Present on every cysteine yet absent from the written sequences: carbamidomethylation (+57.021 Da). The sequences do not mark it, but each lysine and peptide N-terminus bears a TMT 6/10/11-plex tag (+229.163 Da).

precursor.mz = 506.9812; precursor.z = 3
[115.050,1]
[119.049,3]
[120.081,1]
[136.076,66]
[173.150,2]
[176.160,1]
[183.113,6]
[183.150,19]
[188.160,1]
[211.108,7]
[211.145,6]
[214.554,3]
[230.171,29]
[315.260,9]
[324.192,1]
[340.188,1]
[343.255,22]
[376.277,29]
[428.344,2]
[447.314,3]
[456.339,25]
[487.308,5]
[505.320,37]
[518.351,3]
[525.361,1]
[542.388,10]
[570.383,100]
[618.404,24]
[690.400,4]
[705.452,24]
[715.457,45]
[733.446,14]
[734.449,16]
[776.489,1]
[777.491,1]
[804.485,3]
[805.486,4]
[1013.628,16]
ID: LLNYAPLEK [firm]
Elemental formula: C66[13C]8H121N13[15N]2O18
Error: -0.4 ppm
Bond coverage: 8 of 8
Organism: Homo sapiens
Observed mass: 1517.922 Da
Fragment annotation: imm(Y) (136.076), int PL-28 (183.150), int PL (211.145), cleaved tag (230.171), a1 (315.260), int PLE (340.188), b1 (343.255), y1 (376.277), a2 (428.344), b2 (456.339), y2-18 (487.308), y2 (505.320), a3 (542.388), b3 (570.383), y3 (618.404), a4 (705.452), y4 (715.457), b4 (733.446), a5 (776.489), a5+i (777.491), b5 (804.485)

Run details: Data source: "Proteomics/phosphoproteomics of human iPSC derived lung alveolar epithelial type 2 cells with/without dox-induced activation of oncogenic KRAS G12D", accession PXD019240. organism=Homo sapiens. The sample: strain: iPSC line with NKX2-1 GFP and SFTPC tdTomato reporters; material: iPSC-derived alveolar epithelial type 2 cells; genotype: doxycycline-inducible KRAS G12D in AAVS1; extract: whole proteome; tmt mix: doxycycline vs vehicle. Digestion was done with trypsin. Measured on Q Exactive HF-X. The software merged each recognised isotope cluster into one peak at charge 1.